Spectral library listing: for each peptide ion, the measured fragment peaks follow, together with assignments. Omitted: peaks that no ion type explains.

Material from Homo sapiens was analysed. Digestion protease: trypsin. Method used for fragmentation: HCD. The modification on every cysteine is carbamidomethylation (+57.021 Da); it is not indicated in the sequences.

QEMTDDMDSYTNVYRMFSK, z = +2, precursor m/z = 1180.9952
104.053|6.8 = M immonium
120.081|6.3 = F immonium
129.102|7.4 = y1-H2O
130.087|6.7 = y1-NH3
136.076|7.0 = Y immonium
147.113|14.7 = y1
230.114|6.4 = a2
234.145|14.1 = y2
240.099|12.8 = b2-H2O
258.109|17.8 = b2
332.108|14.8 = internal TDD
372.121|11.2 = b3-NH3
381.212|6.6 = y3
389.149|5.3 = b3
463.149|7.1 = internal MTDD
473.173|15.0 = b4-NH3
587.220|5.4 = b5-H2O
668.352|6.8 = y5
698.340|6.1 = y11^2
702.237|7.1 = b6-H2O
703.225|18.5 = b6-NH3
821.369|6.4 = y13^2
831.409|15.7 = y6
1044.527|5.2 = y8
1145.572|15.6 = y9
1171.992|37.7 = prec-H2O^2
1172.487|100.0 = prec-NH3^2
1395.657|18.2 = y11
1641.736|7.0 = y13
Conf.: 0.99

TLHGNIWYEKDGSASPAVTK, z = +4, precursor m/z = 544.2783
102.055|21.1 = E immonium
110.071|39.8 = H immonium
129.102|98.2 = y1-H2O
130.086|25.2 = y1-NH3
136.076|61.9 = Y immonium
147.112|36.7 = y1
159.091|100.0 = W immonium
169.097|18.6 = internal PA
187.143|15.1 = a2
195.088|16.3 = internal HG
248.160|30.4 = y2
258.164|37.5 = y5^2
347.229|12.4 = y3
418.265|16.1 = y4
515.319|48.0 = y5
523.262|25.8 = b5
530.785|15.5 = y11^2
602.352|10.6 = y6
618.338|11.3 = b6-H2O
636.348|40.7 = b6
676.840|21.8 = y13^2
822.422|11.4 = b7
932.468|17.2 = y10
Conf.: 0.99